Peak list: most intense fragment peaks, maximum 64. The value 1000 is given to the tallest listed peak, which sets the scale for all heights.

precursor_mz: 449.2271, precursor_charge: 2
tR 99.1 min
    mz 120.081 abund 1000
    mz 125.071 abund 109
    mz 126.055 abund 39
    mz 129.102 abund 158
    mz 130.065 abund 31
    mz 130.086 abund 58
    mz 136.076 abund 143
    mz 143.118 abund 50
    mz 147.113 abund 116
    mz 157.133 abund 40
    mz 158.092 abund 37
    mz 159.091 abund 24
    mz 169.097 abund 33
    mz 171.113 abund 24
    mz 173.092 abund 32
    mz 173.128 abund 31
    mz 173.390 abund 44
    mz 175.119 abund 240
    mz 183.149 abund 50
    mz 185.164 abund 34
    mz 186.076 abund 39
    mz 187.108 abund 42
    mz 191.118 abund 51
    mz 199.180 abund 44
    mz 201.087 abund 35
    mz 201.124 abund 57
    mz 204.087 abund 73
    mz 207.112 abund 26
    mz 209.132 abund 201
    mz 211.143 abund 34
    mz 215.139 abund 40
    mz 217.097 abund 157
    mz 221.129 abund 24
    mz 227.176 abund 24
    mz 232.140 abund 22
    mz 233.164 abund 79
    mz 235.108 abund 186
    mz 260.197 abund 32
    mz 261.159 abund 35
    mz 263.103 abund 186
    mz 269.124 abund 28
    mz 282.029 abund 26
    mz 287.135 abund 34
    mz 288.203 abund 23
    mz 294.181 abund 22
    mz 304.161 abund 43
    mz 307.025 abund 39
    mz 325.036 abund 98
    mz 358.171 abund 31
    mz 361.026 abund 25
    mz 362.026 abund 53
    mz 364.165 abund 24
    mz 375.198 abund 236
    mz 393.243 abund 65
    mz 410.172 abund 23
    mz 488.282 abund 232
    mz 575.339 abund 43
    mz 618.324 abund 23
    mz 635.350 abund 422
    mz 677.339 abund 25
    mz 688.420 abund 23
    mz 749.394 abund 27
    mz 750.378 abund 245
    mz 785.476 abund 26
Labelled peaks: 175.119 y1; 304.161 y2; 375.198 y3; 488.282 y4; 635.350 y5; 750.378 y6; 263.103 b2; 410.172 b3; 158.092 y1-17; 287.135 y2-17; 358.171 y3-17; 618.324 y5-17; 235.108 a2; 173.092 int(AE-28); 201.087 int(AE); 233.164 int(FL-28); 261.159 int(FL); 120.081 Imm-F
Matches:
1. FDFLAER [0.99]
Calculated monoisotopic mass: 896.4392 Da | Precursor error: +0.5 ppm | Matched intensity: 57% | Cleavages seen: 6 of 6 | Measured neutral mass: 896.440 Da

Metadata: The sample: organism: human gut microbiota; material: fecal microbes (stool). Enzyme: trypsin. The spectra come from Orbitrap Fusion, and fragmentation was by HCD.